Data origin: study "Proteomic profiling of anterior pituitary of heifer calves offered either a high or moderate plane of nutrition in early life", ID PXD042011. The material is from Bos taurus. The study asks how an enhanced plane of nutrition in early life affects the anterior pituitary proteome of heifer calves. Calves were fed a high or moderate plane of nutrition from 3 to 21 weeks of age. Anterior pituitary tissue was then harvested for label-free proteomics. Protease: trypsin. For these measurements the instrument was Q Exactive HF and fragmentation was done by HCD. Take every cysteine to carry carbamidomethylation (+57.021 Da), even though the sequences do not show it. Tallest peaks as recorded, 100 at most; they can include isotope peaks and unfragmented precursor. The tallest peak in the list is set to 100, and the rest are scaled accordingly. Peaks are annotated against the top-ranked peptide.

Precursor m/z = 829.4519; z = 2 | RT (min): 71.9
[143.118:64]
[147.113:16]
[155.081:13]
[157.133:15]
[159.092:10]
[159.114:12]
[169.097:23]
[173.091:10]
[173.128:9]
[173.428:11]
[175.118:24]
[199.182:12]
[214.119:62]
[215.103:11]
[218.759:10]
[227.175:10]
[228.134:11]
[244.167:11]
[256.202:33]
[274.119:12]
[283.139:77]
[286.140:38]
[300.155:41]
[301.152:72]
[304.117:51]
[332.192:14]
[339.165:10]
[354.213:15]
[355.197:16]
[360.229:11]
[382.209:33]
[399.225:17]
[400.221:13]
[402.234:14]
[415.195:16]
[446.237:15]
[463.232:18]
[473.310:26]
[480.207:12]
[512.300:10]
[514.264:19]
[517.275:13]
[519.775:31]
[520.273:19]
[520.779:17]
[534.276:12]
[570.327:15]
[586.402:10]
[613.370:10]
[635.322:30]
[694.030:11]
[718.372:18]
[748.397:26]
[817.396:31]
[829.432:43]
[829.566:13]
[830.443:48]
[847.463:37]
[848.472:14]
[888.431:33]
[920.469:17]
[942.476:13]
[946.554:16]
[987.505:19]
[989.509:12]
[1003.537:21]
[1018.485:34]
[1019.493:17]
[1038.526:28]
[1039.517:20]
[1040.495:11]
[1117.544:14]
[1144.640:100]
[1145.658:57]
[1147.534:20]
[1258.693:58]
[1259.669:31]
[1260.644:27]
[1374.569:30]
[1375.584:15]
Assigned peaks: 147.11 is y1 | 332.19 is y3 | 463.23 is y4 | 534.28 is y5 | 635.32 is y6 | 748.40 is y7 | 847.46 is y8 | 946.55 is y9 | 1144.64 is y11 | 1258.69 is y12 | 214.12 is b2 | 301.15 is b3 | 400.22 is b4 | 514.26 is b5 | 283.14 is b3-H2O | 382.21 is b4-H2O | 415.20 is internal NSVN | 848.47 is y8 isotope
Peptide: VNSVNPTVVLTAMGQK
Confidence: very high
PTMs: none | Precursor mass error: +1.4 ppm | Share of listed intensity explained: 33% | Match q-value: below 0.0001 | Taxon: Bos taurus | Measured neutral mass: 1656.889 Da | Residues the ladder does not order: V1-N2, P6-T7, G14-Q15
Probable co-eluting peptide: VDAILCVAGGWAGGNAK (2+, m/z 829.92): 215.10 is b2 | 286.14 is b3 | 399.23 is b4 | 446.24 is y5 | 517.28 is y6 | 817.40 is y9 | 888.43 is y10 | 987.51 is y11 | 1147.53 is y12